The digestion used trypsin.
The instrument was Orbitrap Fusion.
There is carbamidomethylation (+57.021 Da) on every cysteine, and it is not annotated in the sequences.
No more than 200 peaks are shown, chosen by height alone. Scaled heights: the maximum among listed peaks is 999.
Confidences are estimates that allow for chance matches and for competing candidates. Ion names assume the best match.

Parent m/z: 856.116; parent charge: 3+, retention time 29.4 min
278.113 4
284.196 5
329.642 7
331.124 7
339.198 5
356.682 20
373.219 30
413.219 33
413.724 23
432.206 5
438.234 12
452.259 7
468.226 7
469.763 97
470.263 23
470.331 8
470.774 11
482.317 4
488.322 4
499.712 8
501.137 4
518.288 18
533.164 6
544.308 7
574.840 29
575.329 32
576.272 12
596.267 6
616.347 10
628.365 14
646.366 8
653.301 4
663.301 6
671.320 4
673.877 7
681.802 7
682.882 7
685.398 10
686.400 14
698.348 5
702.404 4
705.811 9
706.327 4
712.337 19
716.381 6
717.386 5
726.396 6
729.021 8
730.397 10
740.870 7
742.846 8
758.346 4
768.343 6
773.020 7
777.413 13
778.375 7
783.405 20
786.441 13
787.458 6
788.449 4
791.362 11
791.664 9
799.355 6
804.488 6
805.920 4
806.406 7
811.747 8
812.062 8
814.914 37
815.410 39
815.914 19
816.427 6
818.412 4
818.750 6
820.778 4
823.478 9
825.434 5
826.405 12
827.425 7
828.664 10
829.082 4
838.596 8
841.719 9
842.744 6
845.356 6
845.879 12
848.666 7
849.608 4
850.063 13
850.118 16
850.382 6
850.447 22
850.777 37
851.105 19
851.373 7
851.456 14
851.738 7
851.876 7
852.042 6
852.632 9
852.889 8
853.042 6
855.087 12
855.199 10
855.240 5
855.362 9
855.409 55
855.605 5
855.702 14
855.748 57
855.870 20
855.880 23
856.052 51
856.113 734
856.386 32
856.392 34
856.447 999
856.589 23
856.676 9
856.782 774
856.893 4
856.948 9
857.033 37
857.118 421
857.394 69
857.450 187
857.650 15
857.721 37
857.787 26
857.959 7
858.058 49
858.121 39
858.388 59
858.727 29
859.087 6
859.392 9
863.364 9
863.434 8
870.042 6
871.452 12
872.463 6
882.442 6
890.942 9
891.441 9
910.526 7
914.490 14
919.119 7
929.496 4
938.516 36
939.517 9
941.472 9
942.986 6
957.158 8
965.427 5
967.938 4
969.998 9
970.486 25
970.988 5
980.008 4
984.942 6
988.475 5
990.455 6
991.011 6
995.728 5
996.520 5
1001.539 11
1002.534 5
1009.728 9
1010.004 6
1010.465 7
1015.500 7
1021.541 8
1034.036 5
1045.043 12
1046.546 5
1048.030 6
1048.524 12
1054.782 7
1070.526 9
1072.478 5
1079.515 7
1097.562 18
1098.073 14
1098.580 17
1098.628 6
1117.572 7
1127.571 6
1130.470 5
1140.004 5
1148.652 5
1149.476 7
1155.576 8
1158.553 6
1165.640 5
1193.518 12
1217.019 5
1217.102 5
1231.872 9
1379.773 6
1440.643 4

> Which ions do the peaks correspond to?
331.124 -> internal-DSQ, 356.682 -> b6^2, 373.219 -> y3, 413.219 -> b7^2, 413.724 -> b7^2 isotope, 469.763 -> b8^2, 470.263 -> b8^2 isotope, 518.288 -> b9^2, 574.840 -> b10^2, 616.347 -> b11-H2O^2, 628.365 -> y6, 685.398 -> y7, 712.337 -> b6, 783.405 -> b14^2, 786.441 -> y8, 805.920 -> y16-H2O^2, 806.406 -> y16-NH3^2, 814.914 -> y16^2, 815.410 -> y16^2 isotope, 815.914 -> y16^2 2nd isotope, 818.412 -> b15-NH3^2, 825.434 -> b7, 850.118 -> prec-H2O^3, 850.447 -> prec-H2O^3 isotope, 850.777 -> prec-H2O^3 2nd isotope, 851.105 -> prec-H2O^3 3rd isotope, 856.113 -> prec^3, 856.447 -> prec^3 isotope, 856.782 -> prec^3 2nd isotope, 871.452 -> y17^2, 882.442 -> b16-NH3^2, 890.942 -> b16^2, 891.441 -> b16^2 isotope, 910.526 -> a8, 914.490 -> y9, 938.516 -> b8, 939.517 -> b8 isotope, 941.472 -> b17^2, 969.998 -> b18^2, 996.520 -> y19^2, 1001.539 -> y10, 1002.534 -> y10 isotope, 1045.043 -> y20^2, 1048.030 -> b20^2, 1048.524 -> b20^2 isotope, 1097.562 -> b21^2, 1098.073 -> b21^2 isotope, 1098.580 -> b21^2 2nd isotope, 1117.572 -> y21-H2O^2, 1148.652 -> b10

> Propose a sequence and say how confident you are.
1. RTGYPHLLPITNSDSQTGGVVPTR	very strong

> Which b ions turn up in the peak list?
b6, b7, b8, b9, b10, b14, b16, b17, b18, b20 and b21.

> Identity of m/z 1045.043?
The ion at m/z 1045.043 is y20^2, corresponding to the last 20 residues (PHLLPITNSDSQTGGVVPTR), charge 2+.

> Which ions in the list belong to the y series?
y3, y6, y7, y8, y9, y10, y16, y17, y19 and y20.

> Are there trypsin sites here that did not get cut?
n = 1; after R1.